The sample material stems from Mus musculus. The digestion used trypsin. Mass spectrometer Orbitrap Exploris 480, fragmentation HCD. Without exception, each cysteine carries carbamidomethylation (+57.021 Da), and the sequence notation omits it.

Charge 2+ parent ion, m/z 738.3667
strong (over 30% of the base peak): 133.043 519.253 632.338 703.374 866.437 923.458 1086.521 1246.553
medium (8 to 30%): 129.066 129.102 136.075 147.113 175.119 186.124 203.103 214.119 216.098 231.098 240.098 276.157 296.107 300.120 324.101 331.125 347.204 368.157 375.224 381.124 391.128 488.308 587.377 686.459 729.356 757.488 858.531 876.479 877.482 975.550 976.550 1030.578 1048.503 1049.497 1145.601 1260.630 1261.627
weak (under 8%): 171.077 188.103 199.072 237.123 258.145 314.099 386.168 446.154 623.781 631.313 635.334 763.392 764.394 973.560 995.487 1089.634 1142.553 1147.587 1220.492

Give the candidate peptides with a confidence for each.
TNDDGDTAVVIVEK (confidence 99%)

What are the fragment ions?
y1 at 147.113, y2 at 276.157, y3 at 375.224, y4 at 488.308, y5 at 587.377, y7 at 757.488, y8 at 858.531, y9 at 973.560, y10 at 1030.578, y11 at 1145.601, y12 at 1260.630, b2 at 216.098, b3 at 331.125, b4 at 446.154, y1-18 at 129.102, y2-18 at 258.145, b2-17 at 199.072, b3-17 at 314.099, a2 at 188.103, precursor-18^2 at 729.356, y12 isotope at 1261.627
Probable second peptide in the scan: TECYGYALGDATR (2+, m/z 738.82): y1 at 175.119, b2 at 231.098, y3 at 347.204, b3 at 391.128, y5 at 519.253, y6 at 632.338, y7 at 703.374, y8 at 866.437, y9 at 923.458, y10 at 1086.521, y11 at 1246.553